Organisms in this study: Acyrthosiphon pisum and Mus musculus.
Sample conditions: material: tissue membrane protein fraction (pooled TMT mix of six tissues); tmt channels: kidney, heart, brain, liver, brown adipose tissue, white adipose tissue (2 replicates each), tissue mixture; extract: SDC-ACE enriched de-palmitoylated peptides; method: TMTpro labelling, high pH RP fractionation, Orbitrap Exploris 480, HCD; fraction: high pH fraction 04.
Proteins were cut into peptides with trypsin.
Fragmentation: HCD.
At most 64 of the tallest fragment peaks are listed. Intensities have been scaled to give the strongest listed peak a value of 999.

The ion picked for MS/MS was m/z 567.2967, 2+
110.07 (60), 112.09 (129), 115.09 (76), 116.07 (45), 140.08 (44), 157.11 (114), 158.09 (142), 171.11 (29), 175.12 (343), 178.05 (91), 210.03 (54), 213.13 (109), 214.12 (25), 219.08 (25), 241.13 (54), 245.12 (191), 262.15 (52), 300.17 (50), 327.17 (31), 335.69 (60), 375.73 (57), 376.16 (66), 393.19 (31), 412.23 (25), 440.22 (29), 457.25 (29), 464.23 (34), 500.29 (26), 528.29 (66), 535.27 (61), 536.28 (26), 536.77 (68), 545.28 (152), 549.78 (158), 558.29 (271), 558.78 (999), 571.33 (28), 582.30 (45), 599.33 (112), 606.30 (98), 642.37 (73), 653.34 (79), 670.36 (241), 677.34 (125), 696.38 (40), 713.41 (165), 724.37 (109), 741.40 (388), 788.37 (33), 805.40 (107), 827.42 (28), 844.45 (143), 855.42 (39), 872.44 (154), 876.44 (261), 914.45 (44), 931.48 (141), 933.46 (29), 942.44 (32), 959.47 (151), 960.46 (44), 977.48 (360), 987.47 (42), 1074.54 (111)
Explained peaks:
- y1 +R, 175.12
- y2 +S, 262.15
- y3 +M, 393.19
- y4 +A, 464.23
- y5 +A, 535.27
- y6 +A, 606.30
- y7 +A, 677.34
- y8 +Q, 805.40
- y9 +A, 876.44
- y10 +T, 977.48
- b4, 457.25
- b5 +A, 528.29
- b6 +A, 599.33
- b6^2, 300.17
- b7 +A, 670.36
- b7^2, 335.69
- b8 +A, 741.40
- b9 +M, 872.44
- b10 +S, 959.47
- y1-H2O, 157.11
- y1-NH3, 158.09
- y2-NH3, 245.12
- y3-NH3, 376.16
- y8-NH3, 788.37
- y10-NH3, 960.46
- b2-NH3, 241.13
- b4-NH3, 440.22
- b6-NH3, 582.30
- b7-NH3, 653.34
- b7-NH3^2, 327.17
- b8-NH3, 724.37
- b9-NH3, 855.42
- b10-NH3, 942.44
- a5, 500.29
- a6, 571.33
- a7, 642.37
- a8, 713.41
- a9, 844.45
- a10, 931.48
- precursor-H2O^2, 558.29
- precursor-NH3^2, 558.78
- int. AAA, 214.12
- int. MS, 219.08
- immonium R-NH3, 112.09
Peptide matches: {"RTAQAAAAMSR": 0.99}
Modified residues: none | Chemical formula: C44H80N18O15S | Calculated monoisotopic mass: 1132.5771 Da | Explained intensity: 82% | Backbone bonds with an ion: 10 of 10 | Protein's organism: Mus musculus | Observed mass: 1132.579 Da | Residues whose order the peaks leave open: none